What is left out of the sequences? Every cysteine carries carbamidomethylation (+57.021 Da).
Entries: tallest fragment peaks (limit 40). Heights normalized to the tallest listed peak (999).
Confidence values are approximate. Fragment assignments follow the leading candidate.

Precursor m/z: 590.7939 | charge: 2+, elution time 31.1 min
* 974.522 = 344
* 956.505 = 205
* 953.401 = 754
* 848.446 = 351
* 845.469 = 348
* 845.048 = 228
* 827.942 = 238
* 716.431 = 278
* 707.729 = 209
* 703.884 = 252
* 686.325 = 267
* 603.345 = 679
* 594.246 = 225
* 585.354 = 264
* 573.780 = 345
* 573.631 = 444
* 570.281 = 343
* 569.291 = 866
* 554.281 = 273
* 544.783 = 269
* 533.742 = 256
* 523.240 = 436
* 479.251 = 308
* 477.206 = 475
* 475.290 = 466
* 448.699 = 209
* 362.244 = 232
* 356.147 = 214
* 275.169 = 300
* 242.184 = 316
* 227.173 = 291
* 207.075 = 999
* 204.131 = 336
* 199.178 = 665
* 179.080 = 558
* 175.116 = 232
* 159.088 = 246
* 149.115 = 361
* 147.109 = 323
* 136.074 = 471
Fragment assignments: Imm-Y (136.074); a1+ (179.080); y2+ (204.131); b1+ (207.075); y3+ (275.169); y5+ (475.290); y9-NH3++ (479.251); y6+ (603.345); y7+ (716.431); y8+ (845.469); y9-H2O+ (956.505); y9+ (974.522)
Plausible peptides:
1. [+43.0058]-YEELQSLAGK	fairly confident, 85%
2. another sequence or form	doubtful, 15%
Mods: carbamylation on the N-terminus
Calculated monoisotopic mass: 1179.5772 Da
Protein match: Keratin, type II cytoskeletal 8 (KRT8, P05787)
Position in protein: 286-295
Precursor neutral mass: 1179.573 Da
Order taken from the database: S6-L7, G9-K10

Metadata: Species sampled: Homo sapiens. Sample details: strain: HepaRG; material: differentiated HepaRG cells. Digestion of the proteins employed trypsin. Measurements were performed with 6550 iFunnel Q-TOF LC/MS as the instrument.